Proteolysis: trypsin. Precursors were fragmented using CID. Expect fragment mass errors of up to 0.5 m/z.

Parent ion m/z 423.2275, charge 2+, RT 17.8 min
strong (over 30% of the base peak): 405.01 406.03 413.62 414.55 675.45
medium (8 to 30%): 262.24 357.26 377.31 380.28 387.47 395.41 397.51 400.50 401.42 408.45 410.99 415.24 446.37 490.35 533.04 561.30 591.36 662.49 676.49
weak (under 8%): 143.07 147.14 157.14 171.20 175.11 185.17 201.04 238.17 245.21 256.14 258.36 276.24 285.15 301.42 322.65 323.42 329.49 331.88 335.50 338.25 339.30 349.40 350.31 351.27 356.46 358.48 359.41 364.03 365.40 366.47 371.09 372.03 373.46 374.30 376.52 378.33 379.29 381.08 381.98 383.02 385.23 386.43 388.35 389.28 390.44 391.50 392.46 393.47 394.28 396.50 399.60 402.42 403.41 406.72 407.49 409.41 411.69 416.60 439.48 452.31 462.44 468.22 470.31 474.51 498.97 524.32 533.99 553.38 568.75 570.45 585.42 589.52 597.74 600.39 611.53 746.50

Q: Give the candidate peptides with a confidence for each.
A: VANDGLTR
Conf.: very strong, 99%

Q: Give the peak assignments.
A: 175.11 -> y1, 276.24 -> y2, 446.37 -> y4, 561.30 -> y5, 675.45 -> y6, 746.50 -> y7, 171.20 -> b2, 285.15 -> b3, 400.50 -> b4, 570.45 -> b6, 414.55 -> precursor-H2O²⁺, 676.49 -> y6 isotope

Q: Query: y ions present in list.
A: y1, y2, y4, y5, y6 and y7.

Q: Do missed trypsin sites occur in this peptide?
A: Missed sites: 0.

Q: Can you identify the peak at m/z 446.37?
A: mz=446.37; ion=y4; description=the last 4 residues (GLTR), charge 1+